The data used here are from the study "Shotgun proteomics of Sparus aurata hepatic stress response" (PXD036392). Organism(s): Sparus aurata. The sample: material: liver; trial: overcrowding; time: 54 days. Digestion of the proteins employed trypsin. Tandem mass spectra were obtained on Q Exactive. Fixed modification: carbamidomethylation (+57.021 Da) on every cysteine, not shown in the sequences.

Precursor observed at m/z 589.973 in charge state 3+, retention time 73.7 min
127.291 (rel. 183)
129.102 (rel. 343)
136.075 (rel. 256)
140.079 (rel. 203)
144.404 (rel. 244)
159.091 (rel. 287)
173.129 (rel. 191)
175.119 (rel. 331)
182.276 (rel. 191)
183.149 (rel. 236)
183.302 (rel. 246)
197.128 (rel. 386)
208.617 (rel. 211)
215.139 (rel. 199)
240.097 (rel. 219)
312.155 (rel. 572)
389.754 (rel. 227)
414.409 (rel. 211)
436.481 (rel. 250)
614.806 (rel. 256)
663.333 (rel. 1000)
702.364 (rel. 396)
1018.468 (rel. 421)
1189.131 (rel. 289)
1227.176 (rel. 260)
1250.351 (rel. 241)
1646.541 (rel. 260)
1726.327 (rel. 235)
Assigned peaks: 175.119 -> y1 +R | 702.364 -> y6 | 1018.468 -> y9 +NSD | 614.806 -> y11++ +PI | 663.333 -> y12++ +P | 312.155 -> b3-H2O | 173.129 -> a2 | 136.075 -> imm(Y)
Best match: ISELPPINSDHLGGYR
ID confidence: fairly high
Calculated monoisotopic mass: 1766.8951 Da
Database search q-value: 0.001
Precursor neutral mass: 1766.897 Da
Residues the ladder does not order: I1-L4, P6-I7, N8-D10, H11-Y15